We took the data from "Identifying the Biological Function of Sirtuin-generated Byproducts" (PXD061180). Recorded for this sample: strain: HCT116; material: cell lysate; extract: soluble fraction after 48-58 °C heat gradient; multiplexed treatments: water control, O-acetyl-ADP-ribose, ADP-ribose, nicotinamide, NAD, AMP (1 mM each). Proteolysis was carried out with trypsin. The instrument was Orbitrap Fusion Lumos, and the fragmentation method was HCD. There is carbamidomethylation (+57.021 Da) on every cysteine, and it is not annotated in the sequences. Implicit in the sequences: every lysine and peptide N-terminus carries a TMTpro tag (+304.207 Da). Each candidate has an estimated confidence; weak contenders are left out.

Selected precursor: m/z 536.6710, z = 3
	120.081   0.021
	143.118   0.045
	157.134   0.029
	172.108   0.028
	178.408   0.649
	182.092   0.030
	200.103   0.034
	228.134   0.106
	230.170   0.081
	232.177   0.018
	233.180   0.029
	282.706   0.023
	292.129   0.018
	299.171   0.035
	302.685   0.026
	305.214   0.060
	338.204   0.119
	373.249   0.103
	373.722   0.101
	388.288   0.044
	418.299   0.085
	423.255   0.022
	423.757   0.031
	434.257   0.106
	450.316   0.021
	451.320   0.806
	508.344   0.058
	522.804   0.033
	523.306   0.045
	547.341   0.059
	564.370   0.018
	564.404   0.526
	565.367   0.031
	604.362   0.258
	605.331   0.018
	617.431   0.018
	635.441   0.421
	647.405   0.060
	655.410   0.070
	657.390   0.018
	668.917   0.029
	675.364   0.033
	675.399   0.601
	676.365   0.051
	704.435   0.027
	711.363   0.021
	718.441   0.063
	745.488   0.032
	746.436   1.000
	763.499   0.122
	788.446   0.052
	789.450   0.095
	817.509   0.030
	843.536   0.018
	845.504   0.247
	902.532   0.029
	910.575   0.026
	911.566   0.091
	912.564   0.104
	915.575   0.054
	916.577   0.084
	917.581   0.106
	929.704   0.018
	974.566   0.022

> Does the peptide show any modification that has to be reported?
No reportable modification.

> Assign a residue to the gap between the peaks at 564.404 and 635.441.
The residue matching the gap of 71.037 is alanine (A), residue mass 71.037.

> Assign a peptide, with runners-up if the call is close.
EIGAAVQALK (near certain, 99%)

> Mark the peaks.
{"746.436": "b5", "451.320": "y1", "675.399": "b4", "564.404": "y2", "635.441": "y3", "604.362": "b3", "845.504": "b6", "763.499": "y4", "228.134": "internal VQ", "434.257": "b1", "916.577": "y6-NH3", "718.441": "a5", "305.214": "cleaved tag", "647.405": "a4", "547.341": "b2", "299.171": "internal AVQ", "200.103": "internal QA", "745.488": "y4-H2O", "817.509": "a6", "172.108": "internal QA-CO", "282.706": "y2++", "657.390": "b4-H2O", "617.431": "y3-H2O"}

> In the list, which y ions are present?
y1, y2, y3 and y4.

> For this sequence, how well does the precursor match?
The calculated m/z is 536.6707, so the error is +0.5 ppm.

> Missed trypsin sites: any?
No site was missed.

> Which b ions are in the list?
b1, b2, b3, b4, b5 and b6.